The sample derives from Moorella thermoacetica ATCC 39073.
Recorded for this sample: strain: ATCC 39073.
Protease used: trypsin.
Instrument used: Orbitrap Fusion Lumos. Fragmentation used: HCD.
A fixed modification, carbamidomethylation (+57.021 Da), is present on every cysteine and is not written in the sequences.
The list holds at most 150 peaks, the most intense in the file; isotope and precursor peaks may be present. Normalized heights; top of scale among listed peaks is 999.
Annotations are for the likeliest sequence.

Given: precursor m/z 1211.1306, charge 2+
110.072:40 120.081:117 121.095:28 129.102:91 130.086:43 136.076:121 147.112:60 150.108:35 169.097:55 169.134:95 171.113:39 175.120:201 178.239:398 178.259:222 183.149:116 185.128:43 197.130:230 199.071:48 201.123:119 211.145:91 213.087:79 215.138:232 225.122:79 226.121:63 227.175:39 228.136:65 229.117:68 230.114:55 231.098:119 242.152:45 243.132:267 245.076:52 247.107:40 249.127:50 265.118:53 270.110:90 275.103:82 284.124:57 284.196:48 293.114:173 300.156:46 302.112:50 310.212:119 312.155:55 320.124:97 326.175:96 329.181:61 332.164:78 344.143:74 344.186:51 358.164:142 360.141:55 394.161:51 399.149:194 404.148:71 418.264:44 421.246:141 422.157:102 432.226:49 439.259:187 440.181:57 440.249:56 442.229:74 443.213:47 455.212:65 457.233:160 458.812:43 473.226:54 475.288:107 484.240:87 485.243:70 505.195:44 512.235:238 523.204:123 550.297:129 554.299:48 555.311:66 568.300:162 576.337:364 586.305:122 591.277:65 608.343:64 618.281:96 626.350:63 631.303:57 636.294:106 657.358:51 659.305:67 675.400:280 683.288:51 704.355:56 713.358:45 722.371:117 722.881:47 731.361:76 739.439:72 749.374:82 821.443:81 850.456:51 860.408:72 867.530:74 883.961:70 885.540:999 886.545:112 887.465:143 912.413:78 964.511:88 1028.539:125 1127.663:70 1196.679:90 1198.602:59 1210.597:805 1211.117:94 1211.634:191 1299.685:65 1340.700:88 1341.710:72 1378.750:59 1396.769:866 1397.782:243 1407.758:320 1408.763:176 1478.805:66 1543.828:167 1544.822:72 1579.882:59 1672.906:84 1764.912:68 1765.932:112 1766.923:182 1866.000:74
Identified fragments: y1+ +K 147.112, y4+ +SAL 418.264, y5+ +G 475.288, y6+ +T 576.337, y7+ +V 675.400, y9+ +PI 885.540, y11+ +EI 1127.663, y14+ +PGD 1396.769, y15+ +F 1543.828, b2+ +EL 243.132, b5+ +LTE 586.305, b6+ +Y 749.374, y1-H2O+ 129.102, y1-NH3+ 130.086, y9-H2O+ 867.530, y14-H2O+ 1378.750, b2-H2O+ 225.122, b4-H2O+ 439.259, b5-H2O+ 568.300, b6-H2O+ 731.361, b7-H2O+ 860.408, a2+ 215.138, parent++ 1211.117, internal PGD 270.110, internal PIV 310.212, internal GSAL 329.181, internal TEY 394.161, internal PGDE 399.149, internal EYE 422.157, internal YEF 440.181, internal DEIP 455.212, internal PGDEI 512.235, internal TEYE 523.204, internal PIVTGS 555.311, F immonium 120.081, Y immonium 136.076, y9+ iso1 886.545, y14+ iso1 1397.782, y15+ iso1 1544.822
Peptide: ELLTEYEFPGDEIPIVTGSALK - high
Bonds covered: 12 of 21; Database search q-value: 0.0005; Measured neutral mass: 2420.247 Da